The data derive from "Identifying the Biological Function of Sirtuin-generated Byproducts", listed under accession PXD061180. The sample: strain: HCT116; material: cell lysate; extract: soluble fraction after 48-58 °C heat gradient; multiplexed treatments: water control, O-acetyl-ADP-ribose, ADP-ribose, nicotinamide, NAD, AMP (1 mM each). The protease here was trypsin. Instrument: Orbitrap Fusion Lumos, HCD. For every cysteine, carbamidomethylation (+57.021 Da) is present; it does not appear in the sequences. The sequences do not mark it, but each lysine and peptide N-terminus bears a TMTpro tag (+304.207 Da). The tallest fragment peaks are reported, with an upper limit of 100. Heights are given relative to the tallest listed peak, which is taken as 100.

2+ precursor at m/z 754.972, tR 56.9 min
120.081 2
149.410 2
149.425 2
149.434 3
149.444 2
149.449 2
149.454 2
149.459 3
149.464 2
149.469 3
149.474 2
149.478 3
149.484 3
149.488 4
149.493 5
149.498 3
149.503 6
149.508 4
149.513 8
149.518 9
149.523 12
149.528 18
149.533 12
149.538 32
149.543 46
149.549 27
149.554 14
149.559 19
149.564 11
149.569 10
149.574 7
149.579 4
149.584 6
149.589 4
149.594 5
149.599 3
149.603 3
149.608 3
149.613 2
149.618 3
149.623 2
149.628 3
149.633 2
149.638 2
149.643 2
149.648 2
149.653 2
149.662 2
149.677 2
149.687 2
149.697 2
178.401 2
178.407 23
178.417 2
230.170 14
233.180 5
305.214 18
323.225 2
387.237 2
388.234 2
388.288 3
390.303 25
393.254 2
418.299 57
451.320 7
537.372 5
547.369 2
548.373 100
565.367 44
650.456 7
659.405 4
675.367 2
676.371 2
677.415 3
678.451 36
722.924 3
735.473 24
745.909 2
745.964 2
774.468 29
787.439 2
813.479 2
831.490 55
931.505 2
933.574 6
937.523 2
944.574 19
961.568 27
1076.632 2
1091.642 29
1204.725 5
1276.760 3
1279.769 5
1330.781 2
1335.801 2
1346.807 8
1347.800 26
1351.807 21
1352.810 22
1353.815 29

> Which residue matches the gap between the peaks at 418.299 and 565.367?
The step is 147.068; phenylalanine (F) has residue mass 147.068 and matches it.

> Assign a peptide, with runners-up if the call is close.
IFLGPEPK (confidence 0.99)

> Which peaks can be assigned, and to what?
548.373 y2 | 418.299 b1 | 831.490 y5 | 565.367 b2 | 678.451 b3 | 1091.642 y7 | 774.468 y4 | 961.568 b6 | 390.303 a1 | 735.473 b4 | 944.574 y6 | 305.214 whole tag | 650.456 a3 | 451.320 y1 | 933.574 a6 | 537.372 a2 | 659.405 y3-H2O | 677.415 y3 | 120.081 Imm-F | 745.964 precursor-H2O++ | 813.479 y5-H2O